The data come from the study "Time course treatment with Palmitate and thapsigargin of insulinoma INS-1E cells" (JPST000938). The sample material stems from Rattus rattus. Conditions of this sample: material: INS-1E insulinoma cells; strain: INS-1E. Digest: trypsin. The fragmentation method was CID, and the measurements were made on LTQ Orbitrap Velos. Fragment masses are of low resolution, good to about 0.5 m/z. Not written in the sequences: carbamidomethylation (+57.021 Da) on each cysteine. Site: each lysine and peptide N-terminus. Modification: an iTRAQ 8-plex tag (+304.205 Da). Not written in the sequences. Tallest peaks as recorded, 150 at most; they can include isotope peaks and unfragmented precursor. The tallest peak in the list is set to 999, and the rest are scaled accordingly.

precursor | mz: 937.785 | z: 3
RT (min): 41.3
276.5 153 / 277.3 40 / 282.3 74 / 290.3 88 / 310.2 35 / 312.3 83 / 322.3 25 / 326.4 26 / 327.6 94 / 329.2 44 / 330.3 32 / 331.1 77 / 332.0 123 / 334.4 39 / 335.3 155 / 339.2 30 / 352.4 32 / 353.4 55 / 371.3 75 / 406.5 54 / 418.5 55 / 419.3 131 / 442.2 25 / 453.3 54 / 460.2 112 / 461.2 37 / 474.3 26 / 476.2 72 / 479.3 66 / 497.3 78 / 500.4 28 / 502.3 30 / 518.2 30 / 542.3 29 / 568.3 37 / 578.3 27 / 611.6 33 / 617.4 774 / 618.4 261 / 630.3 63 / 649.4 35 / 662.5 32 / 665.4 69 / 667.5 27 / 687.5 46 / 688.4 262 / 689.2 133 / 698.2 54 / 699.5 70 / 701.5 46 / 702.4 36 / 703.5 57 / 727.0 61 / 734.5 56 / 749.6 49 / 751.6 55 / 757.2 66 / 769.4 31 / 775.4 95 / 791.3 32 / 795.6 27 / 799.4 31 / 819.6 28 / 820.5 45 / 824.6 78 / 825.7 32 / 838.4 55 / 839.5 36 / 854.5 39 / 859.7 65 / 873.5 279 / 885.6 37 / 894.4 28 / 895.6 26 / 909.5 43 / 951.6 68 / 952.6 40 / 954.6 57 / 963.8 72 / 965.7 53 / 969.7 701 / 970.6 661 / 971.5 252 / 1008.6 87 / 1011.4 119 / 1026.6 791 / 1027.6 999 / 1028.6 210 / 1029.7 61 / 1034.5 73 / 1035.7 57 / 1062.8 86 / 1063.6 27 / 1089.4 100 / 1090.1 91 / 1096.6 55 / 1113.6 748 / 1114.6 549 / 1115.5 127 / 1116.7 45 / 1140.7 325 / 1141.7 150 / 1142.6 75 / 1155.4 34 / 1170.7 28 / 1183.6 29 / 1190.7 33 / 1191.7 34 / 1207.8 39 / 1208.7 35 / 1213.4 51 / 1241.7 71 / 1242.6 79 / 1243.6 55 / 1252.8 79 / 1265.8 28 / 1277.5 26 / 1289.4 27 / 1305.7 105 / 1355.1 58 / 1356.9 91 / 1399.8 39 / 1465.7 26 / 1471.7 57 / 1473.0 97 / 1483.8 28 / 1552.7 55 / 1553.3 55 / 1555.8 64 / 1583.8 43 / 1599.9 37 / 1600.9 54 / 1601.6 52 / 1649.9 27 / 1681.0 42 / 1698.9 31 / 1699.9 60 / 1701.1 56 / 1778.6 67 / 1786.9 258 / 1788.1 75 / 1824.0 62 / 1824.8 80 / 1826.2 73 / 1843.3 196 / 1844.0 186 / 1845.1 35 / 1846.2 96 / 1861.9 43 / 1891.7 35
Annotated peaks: y2 (290.3), b1 or y3 (419.3), b2-18 (500.4), y4-18 (502.3), y5 (617.4), y5 isotope (618.4), b3 (665.4), y6 (688.4), y6 isotope (689.2), b4-18 (734.5), y7 (775.4), y8-18 (854.5), y9 (969.7), y10-18 (1008.6), y10 (1026.6), b7 (1027.6), b7 isotope (1028.6), b18^2 (1062.8), b19-18^2 (1089.4), y11-17 (1096.6), y11 (1113.6), y11 isotope (1114.6), b8 (1140.7), b8 isotope (1141.7), b9 (1241.7), b10 (1356.9), b12 (1599.9), b13 (1698.9)
Best match: NVM(+15.99)SAFGLTDDQVSGPPSAPTEDR
Confidence: 0.99
Modifications: oxidation on M3
Monoisotopic mass: 2810.3336 Da
Intensity explained: 46%
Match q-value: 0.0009
Protein match: RCG52996, isoform CRA_a (Tfg, Q6AYR1)
Location: 181-204
Measured neutral mass: 2810.333 Da